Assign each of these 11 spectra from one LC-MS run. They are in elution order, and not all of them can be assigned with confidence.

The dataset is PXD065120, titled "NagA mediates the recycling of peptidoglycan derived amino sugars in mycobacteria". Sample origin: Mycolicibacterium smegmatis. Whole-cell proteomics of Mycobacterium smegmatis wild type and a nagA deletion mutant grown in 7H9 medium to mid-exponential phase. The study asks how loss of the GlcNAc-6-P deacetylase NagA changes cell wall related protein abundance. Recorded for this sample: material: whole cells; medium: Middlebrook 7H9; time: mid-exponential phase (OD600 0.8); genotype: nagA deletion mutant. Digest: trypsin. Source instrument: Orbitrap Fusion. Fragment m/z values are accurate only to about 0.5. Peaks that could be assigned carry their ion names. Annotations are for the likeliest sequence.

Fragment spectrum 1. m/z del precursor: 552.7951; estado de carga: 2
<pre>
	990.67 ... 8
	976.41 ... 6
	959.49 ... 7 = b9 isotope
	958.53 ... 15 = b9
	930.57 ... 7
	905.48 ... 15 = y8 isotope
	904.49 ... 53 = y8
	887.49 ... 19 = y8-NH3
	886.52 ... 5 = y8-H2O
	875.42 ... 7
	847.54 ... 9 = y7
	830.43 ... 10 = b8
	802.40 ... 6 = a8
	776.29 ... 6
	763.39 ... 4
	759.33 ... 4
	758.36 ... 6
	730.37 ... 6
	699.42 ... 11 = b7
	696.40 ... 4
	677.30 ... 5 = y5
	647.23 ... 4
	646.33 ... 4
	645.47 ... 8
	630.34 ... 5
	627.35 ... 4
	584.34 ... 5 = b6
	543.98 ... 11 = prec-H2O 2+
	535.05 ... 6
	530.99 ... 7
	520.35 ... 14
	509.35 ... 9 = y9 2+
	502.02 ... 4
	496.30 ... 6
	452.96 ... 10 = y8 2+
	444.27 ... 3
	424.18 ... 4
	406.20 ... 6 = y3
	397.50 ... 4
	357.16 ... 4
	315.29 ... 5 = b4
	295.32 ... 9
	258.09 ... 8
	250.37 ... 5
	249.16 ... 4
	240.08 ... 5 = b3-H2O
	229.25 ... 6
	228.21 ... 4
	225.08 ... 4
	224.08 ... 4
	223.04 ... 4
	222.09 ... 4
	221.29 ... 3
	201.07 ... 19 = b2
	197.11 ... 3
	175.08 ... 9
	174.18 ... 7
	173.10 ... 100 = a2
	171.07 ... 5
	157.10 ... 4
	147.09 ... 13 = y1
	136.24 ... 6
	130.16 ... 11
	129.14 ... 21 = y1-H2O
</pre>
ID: SLGGIRDMQK (confidence 0.99)
Cleavages seen: 9 of 9
Order not shown by the fragments: none

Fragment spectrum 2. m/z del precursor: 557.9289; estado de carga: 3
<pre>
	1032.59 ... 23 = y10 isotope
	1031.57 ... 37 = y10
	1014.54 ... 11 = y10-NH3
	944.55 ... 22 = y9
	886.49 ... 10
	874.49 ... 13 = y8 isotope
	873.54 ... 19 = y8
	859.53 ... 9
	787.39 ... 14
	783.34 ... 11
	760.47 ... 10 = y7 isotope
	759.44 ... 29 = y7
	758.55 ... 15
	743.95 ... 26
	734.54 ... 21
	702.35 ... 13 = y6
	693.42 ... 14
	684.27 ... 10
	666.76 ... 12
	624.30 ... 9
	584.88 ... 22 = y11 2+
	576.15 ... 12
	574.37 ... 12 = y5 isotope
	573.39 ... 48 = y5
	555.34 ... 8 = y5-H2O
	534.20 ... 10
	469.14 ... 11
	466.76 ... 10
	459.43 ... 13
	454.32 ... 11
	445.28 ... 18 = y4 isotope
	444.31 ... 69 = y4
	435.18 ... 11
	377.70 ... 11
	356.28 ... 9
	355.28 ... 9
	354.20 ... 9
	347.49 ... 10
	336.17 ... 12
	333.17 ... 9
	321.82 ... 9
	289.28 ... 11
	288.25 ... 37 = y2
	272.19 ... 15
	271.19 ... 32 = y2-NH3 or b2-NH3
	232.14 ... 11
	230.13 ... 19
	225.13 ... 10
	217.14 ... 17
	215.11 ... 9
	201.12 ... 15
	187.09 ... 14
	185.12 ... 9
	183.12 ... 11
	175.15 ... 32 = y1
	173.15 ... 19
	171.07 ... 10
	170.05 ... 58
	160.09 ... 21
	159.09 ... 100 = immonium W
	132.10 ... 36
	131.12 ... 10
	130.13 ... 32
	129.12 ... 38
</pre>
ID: WTSEHSANGEEGVLR (confidence 0.99)
Cleavages seen: 10 of 14
Order not shown by the fragments: W1-E4, G12-V13

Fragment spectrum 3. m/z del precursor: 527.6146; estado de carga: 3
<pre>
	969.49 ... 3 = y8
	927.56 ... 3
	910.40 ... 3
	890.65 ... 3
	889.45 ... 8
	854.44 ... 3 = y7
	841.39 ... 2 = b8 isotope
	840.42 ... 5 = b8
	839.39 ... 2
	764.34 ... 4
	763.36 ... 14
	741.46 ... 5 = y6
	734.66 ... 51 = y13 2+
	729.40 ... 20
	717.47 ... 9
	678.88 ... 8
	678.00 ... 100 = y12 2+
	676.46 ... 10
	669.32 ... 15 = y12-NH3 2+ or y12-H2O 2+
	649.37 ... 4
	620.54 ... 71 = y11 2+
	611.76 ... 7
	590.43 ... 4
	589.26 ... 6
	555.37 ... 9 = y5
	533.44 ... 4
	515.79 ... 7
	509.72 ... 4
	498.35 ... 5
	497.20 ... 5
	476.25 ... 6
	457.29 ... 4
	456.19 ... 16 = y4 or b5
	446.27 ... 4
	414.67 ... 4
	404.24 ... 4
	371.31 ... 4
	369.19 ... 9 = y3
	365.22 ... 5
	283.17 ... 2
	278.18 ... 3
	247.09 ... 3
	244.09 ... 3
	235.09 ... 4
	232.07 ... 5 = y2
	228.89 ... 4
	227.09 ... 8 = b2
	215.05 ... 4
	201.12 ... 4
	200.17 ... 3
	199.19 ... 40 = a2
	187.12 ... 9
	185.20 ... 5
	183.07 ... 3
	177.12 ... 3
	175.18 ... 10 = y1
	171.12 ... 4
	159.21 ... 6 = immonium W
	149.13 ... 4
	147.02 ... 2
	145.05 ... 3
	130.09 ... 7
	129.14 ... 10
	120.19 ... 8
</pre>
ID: LLDGGRDLWVSHGR (confidence 0.99)
Cleavages seen: 10 of 13
Order not shown by the fragments: G4-R6, V10-S11

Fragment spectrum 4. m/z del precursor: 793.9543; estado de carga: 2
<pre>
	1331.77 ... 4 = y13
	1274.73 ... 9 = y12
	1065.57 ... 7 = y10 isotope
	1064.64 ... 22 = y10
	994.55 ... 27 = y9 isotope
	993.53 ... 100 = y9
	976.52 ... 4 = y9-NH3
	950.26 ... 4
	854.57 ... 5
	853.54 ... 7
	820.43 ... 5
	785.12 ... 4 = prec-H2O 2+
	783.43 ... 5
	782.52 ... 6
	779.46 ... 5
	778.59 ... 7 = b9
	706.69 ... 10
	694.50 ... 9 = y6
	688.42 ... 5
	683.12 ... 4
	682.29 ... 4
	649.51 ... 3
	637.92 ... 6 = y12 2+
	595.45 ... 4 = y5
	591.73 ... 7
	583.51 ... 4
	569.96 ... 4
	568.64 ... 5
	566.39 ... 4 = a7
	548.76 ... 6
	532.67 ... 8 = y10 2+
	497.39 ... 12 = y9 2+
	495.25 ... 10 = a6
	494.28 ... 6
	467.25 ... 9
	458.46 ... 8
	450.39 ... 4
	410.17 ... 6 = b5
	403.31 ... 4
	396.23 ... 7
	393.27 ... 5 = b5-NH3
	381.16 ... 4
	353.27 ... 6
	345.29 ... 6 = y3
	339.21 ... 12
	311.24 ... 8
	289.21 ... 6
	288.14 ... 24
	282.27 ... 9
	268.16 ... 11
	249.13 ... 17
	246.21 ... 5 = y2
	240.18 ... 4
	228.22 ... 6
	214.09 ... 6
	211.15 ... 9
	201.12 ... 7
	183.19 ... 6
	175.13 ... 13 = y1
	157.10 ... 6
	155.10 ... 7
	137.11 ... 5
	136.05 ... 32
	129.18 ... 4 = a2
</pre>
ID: VGVGPLAPSDVLHVAR (confidence 0.99)
Cleavages seen: 11 of 15
Order not shown by the fragments: V1-V3, P8-S9, L12-H13

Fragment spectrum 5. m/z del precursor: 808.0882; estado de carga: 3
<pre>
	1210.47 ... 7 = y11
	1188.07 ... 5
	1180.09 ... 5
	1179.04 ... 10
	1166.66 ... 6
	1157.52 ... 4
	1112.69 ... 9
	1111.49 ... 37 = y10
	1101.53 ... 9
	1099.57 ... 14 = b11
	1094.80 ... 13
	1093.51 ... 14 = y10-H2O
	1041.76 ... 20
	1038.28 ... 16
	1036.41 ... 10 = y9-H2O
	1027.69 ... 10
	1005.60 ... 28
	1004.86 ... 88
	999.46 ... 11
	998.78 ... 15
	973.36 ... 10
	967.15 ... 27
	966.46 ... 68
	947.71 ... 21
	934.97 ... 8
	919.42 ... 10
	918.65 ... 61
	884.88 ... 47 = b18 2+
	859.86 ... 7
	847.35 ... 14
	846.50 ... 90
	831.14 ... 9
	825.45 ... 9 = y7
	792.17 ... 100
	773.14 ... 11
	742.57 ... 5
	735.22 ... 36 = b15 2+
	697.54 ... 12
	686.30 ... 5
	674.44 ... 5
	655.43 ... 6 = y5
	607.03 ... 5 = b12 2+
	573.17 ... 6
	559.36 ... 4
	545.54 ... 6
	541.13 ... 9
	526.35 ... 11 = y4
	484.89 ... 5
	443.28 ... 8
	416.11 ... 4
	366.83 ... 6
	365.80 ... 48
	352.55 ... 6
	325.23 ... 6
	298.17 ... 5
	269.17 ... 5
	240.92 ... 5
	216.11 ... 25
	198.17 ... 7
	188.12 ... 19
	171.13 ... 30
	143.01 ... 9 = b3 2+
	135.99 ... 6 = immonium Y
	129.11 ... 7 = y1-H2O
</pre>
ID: VKGPDFPTSGLIVGTQGIEDTYK (confidence 0.90)
Cleavages seen: 8 of 22
Order not shown by the fragments: V1-G3, P4-L11, G14-T15, G17-I18, D20-K23

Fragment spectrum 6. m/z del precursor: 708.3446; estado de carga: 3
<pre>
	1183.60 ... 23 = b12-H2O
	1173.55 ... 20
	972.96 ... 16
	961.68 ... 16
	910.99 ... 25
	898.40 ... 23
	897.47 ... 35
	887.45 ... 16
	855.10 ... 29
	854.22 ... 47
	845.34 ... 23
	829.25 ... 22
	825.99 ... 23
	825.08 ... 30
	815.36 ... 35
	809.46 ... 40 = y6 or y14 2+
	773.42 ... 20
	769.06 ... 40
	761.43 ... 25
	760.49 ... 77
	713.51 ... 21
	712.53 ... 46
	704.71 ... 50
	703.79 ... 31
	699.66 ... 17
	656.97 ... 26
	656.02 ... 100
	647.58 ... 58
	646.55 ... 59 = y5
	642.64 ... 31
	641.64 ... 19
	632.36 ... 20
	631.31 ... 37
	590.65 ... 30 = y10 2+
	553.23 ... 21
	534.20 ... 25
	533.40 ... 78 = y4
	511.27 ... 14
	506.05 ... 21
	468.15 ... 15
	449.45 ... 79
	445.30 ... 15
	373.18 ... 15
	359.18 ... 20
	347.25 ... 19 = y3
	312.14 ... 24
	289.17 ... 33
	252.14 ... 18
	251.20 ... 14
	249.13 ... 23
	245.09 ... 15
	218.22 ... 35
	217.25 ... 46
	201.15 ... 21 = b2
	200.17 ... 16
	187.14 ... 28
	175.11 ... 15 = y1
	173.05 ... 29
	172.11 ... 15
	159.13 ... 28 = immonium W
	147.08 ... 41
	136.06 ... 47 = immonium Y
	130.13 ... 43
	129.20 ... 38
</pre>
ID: EAGFTVDHSEAGLYLWATR (confidence 0.90)
Cleavages seen: 6 of 18
Order not shown by the fragments: E1-A2, G3-S9, E10-Y14, A17-T18

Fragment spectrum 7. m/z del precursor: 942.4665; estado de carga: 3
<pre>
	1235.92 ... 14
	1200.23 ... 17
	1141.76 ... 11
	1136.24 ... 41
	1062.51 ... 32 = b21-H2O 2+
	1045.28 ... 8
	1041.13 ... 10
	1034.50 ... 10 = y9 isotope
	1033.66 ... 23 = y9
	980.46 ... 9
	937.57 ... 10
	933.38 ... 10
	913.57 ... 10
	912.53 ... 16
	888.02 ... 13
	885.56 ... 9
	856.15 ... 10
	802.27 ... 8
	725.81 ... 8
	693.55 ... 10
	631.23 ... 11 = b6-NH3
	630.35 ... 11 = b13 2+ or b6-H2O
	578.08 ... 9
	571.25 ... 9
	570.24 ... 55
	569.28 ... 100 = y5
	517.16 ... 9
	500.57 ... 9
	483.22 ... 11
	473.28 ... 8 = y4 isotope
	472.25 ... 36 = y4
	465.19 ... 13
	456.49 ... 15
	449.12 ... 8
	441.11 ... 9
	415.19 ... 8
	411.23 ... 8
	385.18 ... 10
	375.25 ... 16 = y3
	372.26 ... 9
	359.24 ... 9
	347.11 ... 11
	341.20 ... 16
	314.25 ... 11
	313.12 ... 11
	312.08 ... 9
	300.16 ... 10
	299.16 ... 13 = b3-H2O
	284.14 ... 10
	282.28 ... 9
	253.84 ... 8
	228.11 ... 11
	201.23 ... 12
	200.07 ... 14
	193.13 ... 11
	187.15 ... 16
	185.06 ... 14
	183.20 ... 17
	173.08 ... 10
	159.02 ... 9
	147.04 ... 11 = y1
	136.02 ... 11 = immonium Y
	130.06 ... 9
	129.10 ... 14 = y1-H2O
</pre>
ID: TSQMSIVDLGGGLGISYLPHDDPPPMK (confidence 0.60)

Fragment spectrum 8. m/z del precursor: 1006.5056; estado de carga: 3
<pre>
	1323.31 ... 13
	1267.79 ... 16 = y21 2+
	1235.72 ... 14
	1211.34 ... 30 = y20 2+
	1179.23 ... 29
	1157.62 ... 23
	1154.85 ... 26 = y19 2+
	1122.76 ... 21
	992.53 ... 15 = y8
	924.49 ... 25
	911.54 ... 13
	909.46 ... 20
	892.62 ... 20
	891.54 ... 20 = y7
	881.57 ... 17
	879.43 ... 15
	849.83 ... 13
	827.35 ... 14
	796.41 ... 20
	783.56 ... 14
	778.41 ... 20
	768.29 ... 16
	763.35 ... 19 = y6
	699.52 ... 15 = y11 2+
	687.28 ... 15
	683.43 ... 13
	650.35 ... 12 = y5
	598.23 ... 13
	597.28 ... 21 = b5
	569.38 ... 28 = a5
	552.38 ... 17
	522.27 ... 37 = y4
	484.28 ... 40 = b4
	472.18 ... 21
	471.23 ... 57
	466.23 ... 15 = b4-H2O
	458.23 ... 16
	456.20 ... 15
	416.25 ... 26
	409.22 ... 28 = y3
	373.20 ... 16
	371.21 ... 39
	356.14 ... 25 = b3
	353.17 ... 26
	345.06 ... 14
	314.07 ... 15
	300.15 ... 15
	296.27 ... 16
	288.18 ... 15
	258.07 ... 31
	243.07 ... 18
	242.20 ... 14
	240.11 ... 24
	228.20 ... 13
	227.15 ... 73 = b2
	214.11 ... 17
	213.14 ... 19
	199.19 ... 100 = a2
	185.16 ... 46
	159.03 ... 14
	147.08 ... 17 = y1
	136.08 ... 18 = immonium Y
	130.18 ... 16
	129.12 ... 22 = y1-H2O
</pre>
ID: LLEQILADEETHIDYLETQLQLM(ox)DK (confidence 0.99)
Cleavages seen: 13 of 24
Order not shown by the fragments: A7-D14, Y15-E17, M23-D24

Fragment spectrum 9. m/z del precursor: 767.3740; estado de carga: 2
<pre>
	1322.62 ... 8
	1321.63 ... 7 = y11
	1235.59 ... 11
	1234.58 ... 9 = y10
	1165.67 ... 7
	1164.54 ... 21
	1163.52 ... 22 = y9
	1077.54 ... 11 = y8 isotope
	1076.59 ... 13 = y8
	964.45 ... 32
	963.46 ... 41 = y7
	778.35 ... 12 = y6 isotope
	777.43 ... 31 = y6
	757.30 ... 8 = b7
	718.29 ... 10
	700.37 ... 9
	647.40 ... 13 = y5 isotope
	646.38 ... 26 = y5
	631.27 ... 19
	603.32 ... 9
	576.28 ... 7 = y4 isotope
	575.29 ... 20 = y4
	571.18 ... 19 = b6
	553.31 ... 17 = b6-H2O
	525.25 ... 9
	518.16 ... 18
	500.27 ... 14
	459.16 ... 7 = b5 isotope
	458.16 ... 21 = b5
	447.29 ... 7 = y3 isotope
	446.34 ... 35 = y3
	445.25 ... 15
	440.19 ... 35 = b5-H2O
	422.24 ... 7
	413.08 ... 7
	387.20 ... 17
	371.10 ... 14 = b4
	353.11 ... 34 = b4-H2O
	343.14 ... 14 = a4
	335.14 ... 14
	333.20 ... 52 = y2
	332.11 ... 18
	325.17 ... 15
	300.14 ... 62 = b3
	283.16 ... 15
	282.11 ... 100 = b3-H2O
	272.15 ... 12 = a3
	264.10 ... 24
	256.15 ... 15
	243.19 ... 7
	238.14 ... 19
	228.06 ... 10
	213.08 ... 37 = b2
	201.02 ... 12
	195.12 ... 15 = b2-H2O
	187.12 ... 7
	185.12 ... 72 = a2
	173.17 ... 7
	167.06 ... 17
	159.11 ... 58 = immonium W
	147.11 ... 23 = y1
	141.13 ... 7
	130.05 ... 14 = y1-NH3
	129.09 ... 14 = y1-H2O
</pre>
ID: DPSASLWMAELWK (confidence 0.99)
Cleavages seen: 11 of 12
Order not shown by the fragments: D1-P2

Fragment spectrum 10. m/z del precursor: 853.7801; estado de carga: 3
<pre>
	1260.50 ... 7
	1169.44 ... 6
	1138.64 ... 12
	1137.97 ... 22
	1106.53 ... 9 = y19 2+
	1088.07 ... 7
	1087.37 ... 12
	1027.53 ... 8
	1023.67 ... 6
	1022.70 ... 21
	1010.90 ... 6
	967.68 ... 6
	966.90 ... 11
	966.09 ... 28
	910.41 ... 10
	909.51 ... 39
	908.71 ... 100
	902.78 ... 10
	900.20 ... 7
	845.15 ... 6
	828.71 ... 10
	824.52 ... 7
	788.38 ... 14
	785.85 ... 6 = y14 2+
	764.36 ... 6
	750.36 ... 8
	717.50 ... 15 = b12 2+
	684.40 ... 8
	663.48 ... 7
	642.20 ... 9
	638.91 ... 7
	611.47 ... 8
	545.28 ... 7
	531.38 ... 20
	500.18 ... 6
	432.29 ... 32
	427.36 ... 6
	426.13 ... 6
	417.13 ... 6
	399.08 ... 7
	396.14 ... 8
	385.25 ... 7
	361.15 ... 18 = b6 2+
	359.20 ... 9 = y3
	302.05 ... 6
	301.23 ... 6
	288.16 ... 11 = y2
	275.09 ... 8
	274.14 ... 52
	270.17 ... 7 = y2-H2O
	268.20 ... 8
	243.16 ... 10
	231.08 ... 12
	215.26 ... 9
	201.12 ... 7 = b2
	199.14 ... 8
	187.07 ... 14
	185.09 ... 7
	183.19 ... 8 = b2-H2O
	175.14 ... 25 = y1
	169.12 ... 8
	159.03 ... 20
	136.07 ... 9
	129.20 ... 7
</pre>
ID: SLFNVC(cam)MHPFLSGRPGRMLALR (confidence 0.90)
Cleavages seen: 8 of 21
Order not shown by the fragments: S1-L2, N4-C6, M7-H8, P9-S12, G13-L19

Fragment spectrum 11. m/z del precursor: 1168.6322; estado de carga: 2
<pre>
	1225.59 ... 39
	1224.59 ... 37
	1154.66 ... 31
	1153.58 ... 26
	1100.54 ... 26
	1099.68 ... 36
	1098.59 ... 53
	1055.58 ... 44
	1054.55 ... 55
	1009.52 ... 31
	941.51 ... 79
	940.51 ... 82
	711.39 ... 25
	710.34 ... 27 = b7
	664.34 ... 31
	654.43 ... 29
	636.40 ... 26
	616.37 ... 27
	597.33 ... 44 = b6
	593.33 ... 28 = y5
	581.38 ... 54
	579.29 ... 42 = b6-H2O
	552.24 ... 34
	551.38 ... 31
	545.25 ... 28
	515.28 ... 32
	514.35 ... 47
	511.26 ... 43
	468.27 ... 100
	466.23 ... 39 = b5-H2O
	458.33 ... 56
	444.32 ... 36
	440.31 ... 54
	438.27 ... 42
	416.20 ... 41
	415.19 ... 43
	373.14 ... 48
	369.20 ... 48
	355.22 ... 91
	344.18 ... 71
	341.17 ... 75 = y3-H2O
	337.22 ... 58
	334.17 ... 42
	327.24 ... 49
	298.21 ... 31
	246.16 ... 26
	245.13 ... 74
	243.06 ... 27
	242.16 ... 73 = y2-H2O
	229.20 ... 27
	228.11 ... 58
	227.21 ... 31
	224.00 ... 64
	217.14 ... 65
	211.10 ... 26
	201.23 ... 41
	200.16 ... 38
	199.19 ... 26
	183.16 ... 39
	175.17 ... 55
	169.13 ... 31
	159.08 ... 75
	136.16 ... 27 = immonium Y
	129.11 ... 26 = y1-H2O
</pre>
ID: ELPGSIIIAGAGAIGM(ox)EFAYVLK (confidence 0.60)